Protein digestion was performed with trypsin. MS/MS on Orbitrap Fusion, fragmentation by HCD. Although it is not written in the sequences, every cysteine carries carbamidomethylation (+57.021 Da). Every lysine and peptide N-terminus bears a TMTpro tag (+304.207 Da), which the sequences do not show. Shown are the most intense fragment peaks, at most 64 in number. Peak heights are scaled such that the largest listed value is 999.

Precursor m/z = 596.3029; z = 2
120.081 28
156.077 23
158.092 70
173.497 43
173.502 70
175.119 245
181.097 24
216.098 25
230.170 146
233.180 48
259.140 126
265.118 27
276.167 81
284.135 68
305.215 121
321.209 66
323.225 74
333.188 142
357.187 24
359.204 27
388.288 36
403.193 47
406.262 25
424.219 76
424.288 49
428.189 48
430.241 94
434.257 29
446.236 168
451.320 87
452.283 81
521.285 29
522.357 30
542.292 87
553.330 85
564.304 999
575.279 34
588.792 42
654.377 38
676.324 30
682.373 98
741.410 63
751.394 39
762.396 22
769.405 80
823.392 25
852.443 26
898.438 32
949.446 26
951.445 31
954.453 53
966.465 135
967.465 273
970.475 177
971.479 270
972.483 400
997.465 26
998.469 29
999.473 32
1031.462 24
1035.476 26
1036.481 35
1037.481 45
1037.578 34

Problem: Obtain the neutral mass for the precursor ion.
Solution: 1190.591 Da; that is (m/z − 1.00728) times 2.

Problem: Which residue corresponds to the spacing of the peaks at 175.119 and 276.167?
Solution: Observed difference: 101.048. Matching residue: threonine (T). Residue mass: 101.048.

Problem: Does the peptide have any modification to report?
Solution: Yes, record oxidation on M5.

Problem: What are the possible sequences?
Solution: FTESM[Oxidation]TR (confidence 99%)

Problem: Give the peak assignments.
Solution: 564.304 (prec-64^2), 175.119 (y1), 446.236 (y4-64), 259.140 (y2-17), 305.215 (cleaved tag), 682.373 (b3), 553.330 (b2), 452.283 (b1), 276.167 (y2), 769.405 (b4), 158.092 (y1-17), 741.410 (a4), 424.288 (a1), 751.394 (b4-18), 654.377 (a3), 575.279 (y5-64), 999.473 (b6-18), 898.438 (b5-18), 676.324 (y6-64), 120.081 (immonium F), 359.204 (y3-64), 852.443 (b5-64)